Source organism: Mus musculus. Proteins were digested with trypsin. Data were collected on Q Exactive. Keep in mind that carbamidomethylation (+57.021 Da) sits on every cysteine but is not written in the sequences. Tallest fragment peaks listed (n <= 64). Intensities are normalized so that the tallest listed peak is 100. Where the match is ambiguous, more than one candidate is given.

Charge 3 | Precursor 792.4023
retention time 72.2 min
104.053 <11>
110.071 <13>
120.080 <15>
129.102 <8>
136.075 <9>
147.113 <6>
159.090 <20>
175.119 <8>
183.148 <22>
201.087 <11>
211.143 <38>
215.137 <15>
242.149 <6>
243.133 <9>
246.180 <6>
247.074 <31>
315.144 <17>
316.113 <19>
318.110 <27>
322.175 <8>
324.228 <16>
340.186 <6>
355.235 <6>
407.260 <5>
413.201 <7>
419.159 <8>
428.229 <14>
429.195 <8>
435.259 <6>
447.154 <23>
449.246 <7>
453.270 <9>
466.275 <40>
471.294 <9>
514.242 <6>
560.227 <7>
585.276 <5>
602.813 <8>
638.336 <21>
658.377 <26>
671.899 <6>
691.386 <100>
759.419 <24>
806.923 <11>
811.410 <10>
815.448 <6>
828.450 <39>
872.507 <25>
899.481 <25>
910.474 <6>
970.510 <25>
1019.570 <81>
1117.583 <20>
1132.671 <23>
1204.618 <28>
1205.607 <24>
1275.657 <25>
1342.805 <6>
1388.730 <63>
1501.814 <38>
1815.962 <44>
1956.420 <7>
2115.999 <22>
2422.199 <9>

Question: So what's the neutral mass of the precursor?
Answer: Computed: 2374.185 Da. Method: (m/z − 1.00728) × 3.

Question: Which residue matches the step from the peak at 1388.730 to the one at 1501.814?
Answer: The separation is 113.084, consistent with leucine or isoleucine (L/I) at residue mass 113.084.

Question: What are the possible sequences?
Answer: MDAEIWQLLASFAAHPQPPPR [0.99]

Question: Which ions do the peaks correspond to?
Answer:
immonium M: 104.053
immonium H: 110.071
immonium F: 120.080
immonium W: 159.090
y1: 175.119
internal AE: 201.087
internal QL: 242.149
b2: 247.074
internal WQ: 315.144
internal DAE: 316.113
b3: 318.110
internal QLL: 355.235
a4: 419.159
internal IWQ: 428.229
internal DAEI: 429.195
b4: 447.154
y4-NH3: 449.246
y4: 466.275
y11^2: 602.813
y12^2: 638.336
y6: 691.386
y15-NH3^2: 806.923
y7-NH3: 811.410
y15^2: 815.448
y7: 828.450
y8: 899.481
y9: 970.510
y10: 1117.583
y11: 1204.618
y12: 1275.657
y13: 1388.730
y14: 1501.814
y16: 1815.962
Likely interfering peptide: ELPLIFITPLSDVK (2+, m/z 792.97): y1 147.113, b2 243.133, y2 246.180, b3 340.186, b4 453.270, y6 658.377, y7 759.419, y8 872.507, y9 1019.570